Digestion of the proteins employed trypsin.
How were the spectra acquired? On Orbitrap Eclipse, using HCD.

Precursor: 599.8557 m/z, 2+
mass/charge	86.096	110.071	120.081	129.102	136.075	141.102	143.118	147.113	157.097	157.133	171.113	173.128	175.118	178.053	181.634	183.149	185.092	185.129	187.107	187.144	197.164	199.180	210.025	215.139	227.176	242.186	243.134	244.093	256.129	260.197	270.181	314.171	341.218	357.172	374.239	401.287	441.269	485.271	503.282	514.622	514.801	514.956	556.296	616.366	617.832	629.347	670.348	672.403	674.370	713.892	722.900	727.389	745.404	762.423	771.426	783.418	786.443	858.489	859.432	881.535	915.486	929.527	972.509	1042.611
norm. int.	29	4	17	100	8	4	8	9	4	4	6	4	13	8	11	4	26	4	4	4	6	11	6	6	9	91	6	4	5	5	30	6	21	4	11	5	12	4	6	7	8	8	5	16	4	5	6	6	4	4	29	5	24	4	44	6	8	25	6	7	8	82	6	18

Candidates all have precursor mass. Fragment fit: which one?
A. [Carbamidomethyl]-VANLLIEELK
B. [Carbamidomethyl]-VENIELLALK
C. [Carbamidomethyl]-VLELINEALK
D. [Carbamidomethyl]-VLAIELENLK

D
Per candidate, the matched b and y ions number 4 for A, 4 for B, 6 for C and 12 for D.

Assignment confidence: probable, 85%
What each peak is:
- 147.113: y1
- 260.197: y2
- 374.239: y3
- 503.282: y4
- 616.366: y5
- 745.404: y6
- 858.489: y7
- 929.527: y8
- 1042.611: y9
- 157.097: b1
- 270.181: b2
- 341.218: b3
- 485.271: y4-H2O
- 129.102: a1
- 242.186: a2
- 157.133: int(LA-CO)
- 185.129: int(LA)
- 215.139: int(IE-CO)
- 243.134: int(IE)
- 244.093: int(EN)
- 314.171: int(AIE)
- 86.096: L/I immonium